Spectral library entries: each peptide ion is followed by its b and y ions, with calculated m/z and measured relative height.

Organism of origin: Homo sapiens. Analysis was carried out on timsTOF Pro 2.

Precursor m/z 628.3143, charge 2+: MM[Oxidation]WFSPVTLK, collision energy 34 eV
361.245 100 = y3
465.162 28 = b3
557.366 98 = y5
644.398 49 = y6
699.263 27 = b5
791.466 42 = y7
977.545 56 = y8
1124.581 25 = y9

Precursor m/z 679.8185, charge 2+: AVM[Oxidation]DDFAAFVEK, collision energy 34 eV
276.155 100 = y2
318.148 43 = b3
375.224 78 = y3
433.175 42 = b4
522.292 71 = y4
548.202 50 = b5
593.329 53 = y5
664.366 61 = y6
695.271 47 = b6
766.308 57 = b7
811.435 41 = y7
837.345 39 = b8
926.462 39 = y8
984.413 63 = b9
1041.489 54 = y9
1188.524 44 = y10

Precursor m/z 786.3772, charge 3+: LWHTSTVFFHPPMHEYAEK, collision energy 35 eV
300.171 41 = b2
437.230 64 = b3
510.256 36 = y4
538.277 21 = b4
551.255 58 = y9^2+
619.785 16 = y10^2+
628.814 60 = b10^2+
766.853 44 = y12^2+
866.911 46 = y14^2+
907.398 38 = y7
960.951 69 = y16^2+
1004.451 38 = y8
1029.481 54 = y17^2+
1041.488 39 = b17^2+
1101.503 100 = y9
1119.562 46 = b9
1256.621 31 = b10

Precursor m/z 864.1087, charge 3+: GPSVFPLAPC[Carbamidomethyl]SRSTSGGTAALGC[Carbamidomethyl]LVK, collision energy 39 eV
341.182 50 = b4
359.265 71 = y3
488.250 16 = b5
567.303 95 = y12^2+
576.317 100 = y5
585.303 46 = b6
661.343 86 = y14^2+
698.387 50 = b7
729.364 81 = b14^2+
760.439 41 = y7
769.424 50 = b8
831.476 58 = y8
862.925 49 = y17^2+
911.451 61 = y18^2+
932.523 82 = y9
989.545 53 = y10
1046.566 25 = y11
1052.038 61 = y21^2+
1125.572 76 = y22^2+
1133.598 37 = y12
1234.646 22 = y13
1321.678 51 = y14
1457.721 24 = b14

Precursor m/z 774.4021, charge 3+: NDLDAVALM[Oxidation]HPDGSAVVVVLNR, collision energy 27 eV
230.077 61 = b2
402.246 8 = y3
458.188 52 = b4
501.314 39 = y4
529.225 44 = b5
600.383 36 = y5
628.294 61 = b6
681.878 39 = y13^2+
699.331 46 = b7
699.451 49 = y6
755.396 99 = y14^2+
812.415 42 = b8
847.456 100 = y16^2+
869.557 41 = y8
896.991 30 = y17^2+
990.023 56 = y19^2+
1046.565 42 = y20^2+
1104.078 41 = y21^2+

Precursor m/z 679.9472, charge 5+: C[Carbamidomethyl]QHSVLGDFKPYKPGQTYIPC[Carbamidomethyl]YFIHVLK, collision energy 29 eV
460.274 90 = y7^2+
496.324 85 = y4
586.779 67 = b10^2+
588.815 63 = y9^2+
609.408 46 = y5
725.340 57 = b6
756.477 65 = y6
782.361 100 = b7
897.388 55 = b8
919.540 89 = y7
1044.457 56 = b9
1079.571 65 = y8
1176.623 36 = y9
1176.632 20 = y19^2+

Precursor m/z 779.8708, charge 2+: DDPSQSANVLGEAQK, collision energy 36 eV
275.171 44 = y2
415.146 56 = b4
475.251 33 = y4
532.273 58 = y5
543.205 100 = b5
630.237 61 = b6
645.357 62 = y6
701.274 24 = b7
744.425 29 = y7
815.317 7 = b8
858.468 27 = y8
914.385 48 = b9
929.505 99 = y9
1016.537 43 = y10
1027.469 7 = b10
1144.596 26 = y11
1231.628 39 = y12
1412.629 7 = b14

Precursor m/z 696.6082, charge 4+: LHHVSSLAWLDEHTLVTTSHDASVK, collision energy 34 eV
251.150 82 = b2
388.209 53 = b3
423.235 23 = b8^2+
487.278 34 = b4
516.275 50 = b9^2+
519.277 44 = y5
629.836 64 = y12^2+
656.336 15 = y6
661.342 46 = b6
698.365 66 = y13^2+
743.368 57 = y7
762.886 45 = y14^2+
774.426 64 = b7
813.905 67 = b14^2+
820.400 51 = y15^2+
844.416 45 = y8
845.463 23 = b8
870.447 91 = b15^2+
876.942 70 = y16^2+
919.981 70 = b16^2+
945.464 33 = y9
969.981 55 = y17^2+
970.505 100 = b17^2+
1005.500 77 = y18^2+
1031.542 67 = b9
1157.616 46 = y11
1258.664 41 = y12
1259.653 17 = b11

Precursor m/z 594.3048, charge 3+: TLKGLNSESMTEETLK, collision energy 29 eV
260.197 80 = y2
357.711 89 = b7^2+
360.692 100 = y6^2+
361.245 57 = y3
490.287 49 = y4
513.340 60 = b5
619.330 88 = y5
627.382 39 = b6
714.414 68 = b7
720.377 58 = y6
761.359 74 = b14^2+
783.888 71 = y14^2+
843.457 68 = b8
851.418 61 = y7
930.489 37 = b9
938.450 62 = y8
1067.493 46 = y9